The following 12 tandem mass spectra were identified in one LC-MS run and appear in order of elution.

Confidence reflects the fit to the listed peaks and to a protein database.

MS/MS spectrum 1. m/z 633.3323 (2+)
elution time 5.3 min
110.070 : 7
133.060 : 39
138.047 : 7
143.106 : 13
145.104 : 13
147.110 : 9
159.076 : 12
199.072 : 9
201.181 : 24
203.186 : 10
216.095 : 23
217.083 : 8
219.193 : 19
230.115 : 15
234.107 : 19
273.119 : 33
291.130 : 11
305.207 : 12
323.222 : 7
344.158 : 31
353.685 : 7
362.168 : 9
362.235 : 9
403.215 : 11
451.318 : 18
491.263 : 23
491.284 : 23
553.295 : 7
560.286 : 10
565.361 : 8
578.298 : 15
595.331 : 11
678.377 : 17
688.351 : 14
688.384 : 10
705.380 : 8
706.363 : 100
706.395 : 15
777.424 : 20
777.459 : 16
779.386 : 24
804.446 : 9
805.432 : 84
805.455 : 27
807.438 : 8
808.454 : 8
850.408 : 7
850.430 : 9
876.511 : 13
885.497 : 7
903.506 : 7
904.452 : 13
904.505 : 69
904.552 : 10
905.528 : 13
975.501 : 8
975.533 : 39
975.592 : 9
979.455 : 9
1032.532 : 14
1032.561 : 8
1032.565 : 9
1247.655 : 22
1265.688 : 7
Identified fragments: {"706.363": "b4", "805.432": "b5", "904.505": "b6", "975.533": "b7", "133.060": "y1", "273.119": "y3-H2O", "344.158": "y4-H2O", "491.284": "b2", "216.095": "y2-H2O", "234.107": "y2", "230.115": "internal AGT", "578.298": "b3", "688.351": "y7", "904.452": "y9", "876.511": "a6", "159.076": "internal GT", "291.130": "y3", "362.168": "y4", "362.235": "b1", "1032.561": "b8", "217.083": "y2-NH3"}
Sequences that fit:
- (+304.21)-GESQVVAGTN - 99%
PTMs: an iTRAQ 8-plex tag on the N-terminus; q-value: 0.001

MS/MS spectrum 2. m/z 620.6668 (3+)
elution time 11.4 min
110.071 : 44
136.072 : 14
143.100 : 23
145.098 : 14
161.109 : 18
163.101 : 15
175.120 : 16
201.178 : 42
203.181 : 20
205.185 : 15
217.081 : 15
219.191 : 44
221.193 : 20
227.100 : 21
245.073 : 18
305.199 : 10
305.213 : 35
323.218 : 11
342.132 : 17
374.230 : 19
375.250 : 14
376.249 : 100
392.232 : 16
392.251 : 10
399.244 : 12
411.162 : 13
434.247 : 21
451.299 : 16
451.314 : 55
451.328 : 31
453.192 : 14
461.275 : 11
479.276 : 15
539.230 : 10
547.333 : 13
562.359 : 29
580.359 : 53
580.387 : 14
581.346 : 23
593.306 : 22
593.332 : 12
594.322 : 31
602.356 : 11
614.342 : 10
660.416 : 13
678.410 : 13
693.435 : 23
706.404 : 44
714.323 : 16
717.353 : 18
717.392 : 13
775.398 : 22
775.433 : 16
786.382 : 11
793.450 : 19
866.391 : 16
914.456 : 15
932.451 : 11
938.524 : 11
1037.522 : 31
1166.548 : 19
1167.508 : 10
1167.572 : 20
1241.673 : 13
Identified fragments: {"451.314": "y1", "580.359": "y2", "706.404": "b5", "305.213": "cleaved tag", "1037.522": "b8", "562.359": "y2-H2O", "693.435": "y3", "1166.548": "b9", "793.450": "b6", "775.433": "b6-H2O", "479.276": "b2", "678.410": "a5", "461.275": "b2-H2O", "392.251": "b1", "614.342": "parent-H2O+++"}
Sequences that fit:
- (+304.21)-SSGGLSEDEIEK(+304.21) selected as M+1 - 99%
PTMs: an iTRAQ 8-plex tag on the N-terminus and an iTRAQ 8-plex tag on K12; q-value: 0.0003

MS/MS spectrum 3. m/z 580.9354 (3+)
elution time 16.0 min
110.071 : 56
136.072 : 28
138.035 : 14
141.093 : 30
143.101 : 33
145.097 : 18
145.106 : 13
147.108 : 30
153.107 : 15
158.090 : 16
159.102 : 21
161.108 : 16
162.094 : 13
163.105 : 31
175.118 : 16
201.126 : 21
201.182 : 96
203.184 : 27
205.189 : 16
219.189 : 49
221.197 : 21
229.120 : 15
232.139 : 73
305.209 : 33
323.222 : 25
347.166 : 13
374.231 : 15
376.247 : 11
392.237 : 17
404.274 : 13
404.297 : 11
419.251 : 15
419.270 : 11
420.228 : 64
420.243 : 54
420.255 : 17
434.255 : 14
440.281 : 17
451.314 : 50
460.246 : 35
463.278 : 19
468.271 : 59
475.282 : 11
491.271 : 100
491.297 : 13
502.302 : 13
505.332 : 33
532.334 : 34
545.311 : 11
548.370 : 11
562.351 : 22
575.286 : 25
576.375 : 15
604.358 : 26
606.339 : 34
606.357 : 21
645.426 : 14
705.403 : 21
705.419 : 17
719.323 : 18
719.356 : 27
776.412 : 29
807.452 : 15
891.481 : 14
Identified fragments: {"491.271": "b2", "232.139": "y2", "420.243": "b1", "460.246": "y4", "305.209": "cleaved tag", "776.412": "b5", "604.358": "b3", "575.286": "y5", "463.278": "a2", "719.323": "y7", "392.237": "a1", "158.090": "y1-NH3", "175.118": "y1", "576.375": "a3", "347.166": "y3"}
Sequences that fit:
- (+304.21)-DAIDGMN(+0.98)GSN(+0.98)LDGR - 90%
PTMs: an iTRAQ 8-plex tag on the N-terminus, deamidation on N7 and deamidation on N10; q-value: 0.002

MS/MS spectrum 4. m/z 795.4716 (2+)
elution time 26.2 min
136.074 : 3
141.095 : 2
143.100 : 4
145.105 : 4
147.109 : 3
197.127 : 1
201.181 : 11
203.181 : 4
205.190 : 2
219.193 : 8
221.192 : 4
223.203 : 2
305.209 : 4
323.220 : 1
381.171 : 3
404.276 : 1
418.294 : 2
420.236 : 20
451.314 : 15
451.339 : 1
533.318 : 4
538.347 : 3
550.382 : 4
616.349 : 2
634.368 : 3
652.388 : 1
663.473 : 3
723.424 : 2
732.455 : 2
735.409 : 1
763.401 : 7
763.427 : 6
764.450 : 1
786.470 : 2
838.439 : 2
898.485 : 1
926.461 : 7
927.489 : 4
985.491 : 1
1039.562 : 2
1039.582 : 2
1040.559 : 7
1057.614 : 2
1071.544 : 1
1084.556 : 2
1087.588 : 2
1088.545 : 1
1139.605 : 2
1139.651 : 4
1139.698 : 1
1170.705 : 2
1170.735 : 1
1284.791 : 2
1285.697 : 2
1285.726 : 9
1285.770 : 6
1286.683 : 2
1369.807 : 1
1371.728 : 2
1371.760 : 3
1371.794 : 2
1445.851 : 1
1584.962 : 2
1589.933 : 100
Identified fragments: {"420.236": "b1", "451.314": "y1", "1040.559": "b6 M+1", "763.401": "b4", "926.461": "b5", "550.382": "y2", "305.209": "cleaved tag", "533.318": "b2", "136.074": "imm Y", "634.368": "b3", "663.473": "y3", "1039.562": "b6", "1039.582": "y6-NH3", "616.349": "b3-H2O", "735.409": "a4"}
Sequences that fit:
- (+304.21)-DLTEYLVK(+304.21) selected as M+1 - 99%
PTMs: an iTRAQ 8-plex tag on the N-terminus and an iTRAQ 8-plex tag on K8; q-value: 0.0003

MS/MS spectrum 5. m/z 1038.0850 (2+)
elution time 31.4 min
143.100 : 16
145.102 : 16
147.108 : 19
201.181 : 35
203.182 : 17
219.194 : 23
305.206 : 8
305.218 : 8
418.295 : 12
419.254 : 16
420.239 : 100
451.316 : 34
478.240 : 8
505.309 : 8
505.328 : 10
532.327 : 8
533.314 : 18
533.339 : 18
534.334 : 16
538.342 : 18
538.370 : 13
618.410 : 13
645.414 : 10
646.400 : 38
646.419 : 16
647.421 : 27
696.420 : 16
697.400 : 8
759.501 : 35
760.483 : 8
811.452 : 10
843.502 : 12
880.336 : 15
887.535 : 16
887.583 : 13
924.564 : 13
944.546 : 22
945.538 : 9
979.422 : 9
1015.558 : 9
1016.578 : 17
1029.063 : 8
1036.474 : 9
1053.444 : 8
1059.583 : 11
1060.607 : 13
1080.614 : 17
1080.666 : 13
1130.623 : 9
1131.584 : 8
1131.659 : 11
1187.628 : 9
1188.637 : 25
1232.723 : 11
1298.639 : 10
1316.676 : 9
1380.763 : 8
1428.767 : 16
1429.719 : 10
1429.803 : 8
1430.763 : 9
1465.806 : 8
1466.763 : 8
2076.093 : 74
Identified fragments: {"420.239": "b1", "646.400": "b3", "759.501": "b4", "451.316": "y1", "1188.637": "y9 M+1", "944.546": "y6", "538.342": "y2", "533.314": "b2", "696.420": "y4", "1428.767": "y11", "887.535": "b5", "618.410": "a3", "843.502": "y5", "1059.583": "b7", "1298.639": "y10-NH3", "505.328": "a2", "1130.623": "b8", "1187.628": "y9", "1015.558": "y7", "1029.063": "parent-NH3++", "1465.806": "b11"}
Sequences that fit:
- (+304.21)-N(+0.98)LILQGDATFSASK(+304.21) selected as M+1 - 90%
PTMs: an iTRAQ 8-plex tag on the N-terminus, deamidation on N1 and an iTRAQ 8-plex tag on K14

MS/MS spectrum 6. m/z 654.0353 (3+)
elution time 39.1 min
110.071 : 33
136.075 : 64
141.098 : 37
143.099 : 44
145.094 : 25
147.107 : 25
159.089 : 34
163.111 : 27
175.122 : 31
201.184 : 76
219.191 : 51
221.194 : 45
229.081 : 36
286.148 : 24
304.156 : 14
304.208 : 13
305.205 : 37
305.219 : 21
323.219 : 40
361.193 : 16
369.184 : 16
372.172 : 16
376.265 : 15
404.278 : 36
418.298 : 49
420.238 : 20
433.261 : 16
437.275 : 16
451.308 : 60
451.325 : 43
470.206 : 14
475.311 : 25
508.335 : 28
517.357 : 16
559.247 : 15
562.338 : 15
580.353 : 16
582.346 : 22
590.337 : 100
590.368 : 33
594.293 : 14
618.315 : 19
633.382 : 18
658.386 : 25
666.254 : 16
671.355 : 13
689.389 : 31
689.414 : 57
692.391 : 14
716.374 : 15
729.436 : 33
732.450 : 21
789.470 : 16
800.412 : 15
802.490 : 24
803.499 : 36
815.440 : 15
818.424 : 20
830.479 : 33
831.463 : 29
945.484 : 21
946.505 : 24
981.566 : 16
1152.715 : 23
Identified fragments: {"590.337": "b3", "689.414": "b4", "404.278": "b1", "729.436": "y7", "830.479": "y8", "175.122": "y1", "475.311": "b2", "658.386": "y6", "802.490": "b5", "945.484": "y9"}
Sequences that fit:
- (+304.21)-VADVIAAAN(+0.98)TAAEVALR - 95%
PTMs: an iTRAQ 8-plex tag on the N-terminus and deamidation on N9; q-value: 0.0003

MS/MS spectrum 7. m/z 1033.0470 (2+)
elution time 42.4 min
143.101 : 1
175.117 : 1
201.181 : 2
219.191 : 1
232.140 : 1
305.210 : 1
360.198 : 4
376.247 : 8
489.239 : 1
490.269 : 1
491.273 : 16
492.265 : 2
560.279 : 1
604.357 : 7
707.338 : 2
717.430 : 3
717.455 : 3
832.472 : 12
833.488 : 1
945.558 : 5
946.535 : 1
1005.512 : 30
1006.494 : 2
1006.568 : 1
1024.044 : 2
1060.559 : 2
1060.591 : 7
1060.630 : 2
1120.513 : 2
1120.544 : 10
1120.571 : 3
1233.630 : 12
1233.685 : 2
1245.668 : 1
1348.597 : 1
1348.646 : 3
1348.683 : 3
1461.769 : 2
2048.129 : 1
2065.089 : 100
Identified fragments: {"2065.089": "parent", "1005.512": "y9", "491.273": "b2", "832.472": "b5", "1233.630": "y11", "1120.544": "y10", "376.247": "b1", "1060.591": "b7", "604.357": "b3", "945.558": "b6", "360.198": "y3", "1348.646": "y12", "717.455": "b4", "707.338": "y6", "1024.044": "parent-H2O++", "560.279": "y5", "489.239": "y4", "305.210": "cleaved tag", "175.117": "y1", "232.140": "y2", "1245.668": "b9"}
Sequences that fit:
- (+304.21)-ADLLDIN(+0.98)GQIFAEQGR - 99%
PTMs: an iTRAQ 8-plex tag on the N-terminus and deamidation on N7; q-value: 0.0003

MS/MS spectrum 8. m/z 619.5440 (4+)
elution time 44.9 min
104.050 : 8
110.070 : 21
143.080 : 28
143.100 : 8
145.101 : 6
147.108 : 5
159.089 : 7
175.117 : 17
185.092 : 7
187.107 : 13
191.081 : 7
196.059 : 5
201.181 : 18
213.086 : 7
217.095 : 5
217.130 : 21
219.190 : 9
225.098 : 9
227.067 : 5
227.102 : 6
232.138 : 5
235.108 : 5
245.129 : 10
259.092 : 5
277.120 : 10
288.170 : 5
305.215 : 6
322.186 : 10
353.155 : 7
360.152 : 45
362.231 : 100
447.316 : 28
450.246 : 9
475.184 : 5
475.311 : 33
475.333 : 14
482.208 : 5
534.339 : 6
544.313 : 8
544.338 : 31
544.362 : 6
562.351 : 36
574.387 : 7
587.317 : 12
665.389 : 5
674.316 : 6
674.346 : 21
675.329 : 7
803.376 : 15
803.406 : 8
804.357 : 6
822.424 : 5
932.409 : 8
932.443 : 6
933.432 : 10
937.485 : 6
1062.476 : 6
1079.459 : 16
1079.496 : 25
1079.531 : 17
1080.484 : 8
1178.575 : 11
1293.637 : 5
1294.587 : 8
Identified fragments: {"362.231": "b1", "360.152": "internal DPF", "562.351": "b3", "475.311": "b2", "544.338": "b3-H2O", "447.316": "a2", "1079.496": "y8", "110.070": "imm H", "674.346": "y5", "175.117": "y1", "803.376": "y6", "1178.575": "y9", "322.186": "y2", "245.129": "internal PF", "225.098": "internal SH", "450.246": "y3", "104.050": "imm M", "932.409": "y7", "185.092": "internal DP-CO", "213.086": "internal DP", "353.155": "internal SHQ", "1062.476": "y8-NH3", "822.424": "b5", "259.092": "internal EE", "475.184": "internal DPFD"}
Sequences that fit:
- (+304.21)-GISMEDPFDVFEESHQFR selected as M+1 - 99%
PTMs: an iTRAQ 8-plex tag on the N-terminus; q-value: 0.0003

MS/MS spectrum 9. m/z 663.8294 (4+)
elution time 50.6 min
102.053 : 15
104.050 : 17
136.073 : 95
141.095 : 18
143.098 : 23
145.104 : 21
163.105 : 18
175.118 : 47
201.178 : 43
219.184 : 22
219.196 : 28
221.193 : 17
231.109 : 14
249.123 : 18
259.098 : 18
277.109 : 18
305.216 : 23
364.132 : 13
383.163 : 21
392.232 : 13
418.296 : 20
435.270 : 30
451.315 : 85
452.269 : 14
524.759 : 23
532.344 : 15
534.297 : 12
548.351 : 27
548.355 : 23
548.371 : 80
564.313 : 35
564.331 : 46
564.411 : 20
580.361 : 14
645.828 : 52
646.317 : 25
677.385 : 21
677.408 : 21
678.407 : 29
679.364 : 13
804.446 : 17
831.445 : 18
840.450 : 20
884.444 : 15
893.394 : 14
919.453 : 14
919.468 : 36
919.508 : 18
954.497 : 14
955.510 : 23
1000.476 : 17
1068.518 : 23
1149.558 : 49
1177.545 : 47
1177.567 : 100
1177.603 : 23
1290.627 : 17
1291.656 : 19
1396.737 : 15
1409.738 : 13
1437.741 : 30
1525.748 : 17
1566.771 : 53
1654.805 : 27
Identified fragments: {"1177.567": "b7", "136.073": "imm Y", "1566.771": "b10", "645.828": "b8++", "175.118": "y1", "919.468": "b5", "564.313": "y4", "1437.741": "b9", "435.270": "y3", "678.407": "y5 M+1", "1068.518": "y8-NH3", "524.759": "b6++", "677.408": "y5", "418.296": "b1", "840.450": "y6", "804.446": "b4", "1290.627": "b8", "104.050": "imm M", "954.497": "y7"}
Sequences that fit:
- (+304.21)-LRDDDEELFEMNYIEFIR selected as M+1 - 99%
PTMs: an iTRAQ 8-plex tag on the N-terminus; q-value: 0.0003

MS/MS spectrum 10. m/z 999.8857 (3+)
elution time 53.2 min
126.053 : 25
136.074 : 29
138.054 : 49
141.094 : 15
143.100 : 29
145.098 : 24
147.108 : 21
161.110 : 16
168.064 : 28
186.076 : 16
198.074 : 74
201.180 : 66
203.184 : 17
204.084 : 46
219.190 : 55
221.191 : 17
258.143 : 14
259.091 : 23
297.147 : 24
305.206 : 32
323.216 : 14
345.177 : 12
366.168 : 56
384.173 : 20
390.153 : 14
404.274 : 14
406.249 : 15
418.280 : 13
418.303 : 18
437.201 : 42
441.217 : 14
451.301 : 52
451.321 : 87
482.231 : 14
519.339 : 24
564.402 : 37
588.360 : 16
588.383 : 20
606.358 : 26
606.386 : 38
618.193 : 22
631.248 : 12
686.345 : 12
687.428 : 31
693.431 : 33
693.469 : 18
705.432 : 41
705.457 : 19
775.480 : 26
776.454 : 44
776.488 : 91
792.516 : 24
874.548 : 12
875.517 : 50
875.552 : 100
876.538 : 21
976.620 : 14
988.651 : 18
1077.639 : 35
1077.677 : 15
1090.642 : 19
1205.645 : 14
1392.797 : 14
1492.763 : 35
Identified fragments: {"875.552": "b6", "776.488": "b5", "451.321": "y1", "606.386": "b3", "564.402": "y2", "1077.639": "y7", "1492.763": "b12", "693.431": "y3", "687.428": "b4-H2O", "775.480": "y4-NH3", "519.339": "b2", "792.516": "y4", "705.457": "b4", "1090.642": "b8", "588.360": "b3-H2O", "258.143": "internal SVA", "1205.645": "b9", "874.548": "y5-NH3"}
Sequences that fit:
- (+304.21)-TLSVAVTNDN(+0.98)GDITTIADVVELK(+304.21) - 90%
PTMs: an iTRAQ 8-plex tag on the N-terminus, deamidation on N10 and an iTRAQ 8-plex tag on K23; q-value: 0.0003

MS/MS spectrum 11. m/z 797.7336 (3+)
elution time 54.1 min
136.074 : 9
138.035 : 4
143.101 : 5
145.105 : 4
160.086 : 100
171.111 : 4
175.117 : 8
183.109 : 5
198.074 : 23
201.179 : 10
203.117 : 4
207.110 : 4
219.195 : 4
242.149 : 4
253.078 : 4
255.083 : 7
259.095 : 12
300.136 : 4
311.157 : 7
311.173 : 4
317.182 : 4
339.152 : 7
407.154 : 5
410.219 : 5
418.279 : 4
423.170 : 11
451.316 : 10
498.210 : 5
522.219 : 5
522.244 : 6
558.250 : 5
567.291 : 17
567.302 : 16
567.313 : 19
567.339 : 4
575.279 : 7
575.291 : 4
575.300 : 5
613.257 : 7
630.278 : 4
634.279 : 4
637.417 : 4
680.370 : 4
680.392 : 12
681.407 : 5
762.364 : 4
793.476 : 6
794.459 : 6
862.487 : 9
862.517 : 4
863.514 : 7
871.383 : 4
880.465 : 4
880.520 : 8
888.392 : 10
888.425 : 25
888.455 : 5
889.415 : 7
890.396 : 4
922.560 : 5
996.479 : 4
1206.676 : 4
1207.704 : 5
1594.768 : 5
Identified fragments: {"888.425": "y8", "567.313": "b2", "680.392": "b3", "862.487": "b5-H2O", "175.117": "y1", "880.520": "b5", "793.476": "b4", "1206.676": "b9-H2O", "575.291": "y5", "871.383": "y8-NH3"}
Sequences that fit:
- (+304.21)-FDILSLSGSFMPTDNQGTR selected as M+1 - 90%
PTMs: an iTRAQ 8-plex tag on the N-terminus; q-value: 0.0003

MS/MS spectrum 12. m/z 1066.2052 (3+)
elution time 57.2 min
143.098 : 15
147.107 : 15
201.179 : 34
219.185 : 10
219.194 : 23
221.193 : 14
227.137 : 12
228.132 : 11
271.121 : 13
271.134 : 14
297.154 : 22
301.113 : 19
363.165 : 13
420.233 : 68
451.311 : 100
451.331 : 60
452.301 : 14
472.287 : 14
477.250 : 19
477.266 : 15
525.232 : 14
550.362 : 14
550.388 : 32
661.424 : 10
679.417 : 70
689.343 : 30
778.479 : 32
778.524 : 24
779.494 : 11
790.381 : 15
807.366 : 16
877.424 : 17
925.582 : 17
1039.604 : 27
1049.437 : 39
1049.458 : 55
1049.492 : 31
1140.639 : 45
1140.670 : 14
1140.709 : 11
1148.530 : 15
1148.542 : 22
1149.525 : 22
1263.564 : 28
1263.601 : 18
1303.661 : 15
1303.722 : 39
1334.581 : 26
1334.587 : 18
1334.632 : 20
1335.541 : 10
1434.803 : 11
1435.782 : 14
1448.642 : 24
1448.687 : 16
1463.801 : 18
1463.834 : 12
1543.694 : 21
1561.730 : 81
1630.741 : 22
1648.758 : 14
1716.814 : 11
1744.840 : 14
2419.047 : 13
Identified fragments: {"451.311": "y1", "1561.730": "b13", "679.417": "y3", "420.233": "b1", "1049.458": "b8", "1303.722": "y8", "550.388": "y2", "689.343": "b4", "1263.564": "b10", "1039.604": "y6", "1448.642": "b12", "1630.741": "b14-H2O", "1148.542": "b9", "1543.694": "b13-H2O", "301.113": "internal DAN", "1334.587": "b11", "877.424": "b6", "925.582": "y5", "790.381": "b5", "477.266": "b2", "1744.840": "b15-NH3", "1648.758": "b14", "1140.670": "y7", "363.165": "internal TNF", "228.132": "internal NL", "661.424": "y3-H2O"}
Sequences that fit:
- (+304.21)-N(+0.98)GPDTSGDVDANLSLMYTNFVEVK(+304.21) selected as M+1 - 90%
PTMs: an iTRAQ 8-plex tag on the N-terminus, deamidation on N1 and an iTRAQ 8-plex tag on K24

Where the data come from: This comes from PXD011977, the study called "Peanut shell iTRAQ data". Source species: Arachis hypogaea. Conditions of this sample: run type: fraction series; material: shell; extract: high-pH reversed-phase peptide fraction; itraq channels: mixed treatment conditions. The protein sample was treated with trypsin for digestion. Which instrument? TripleTOF 5600.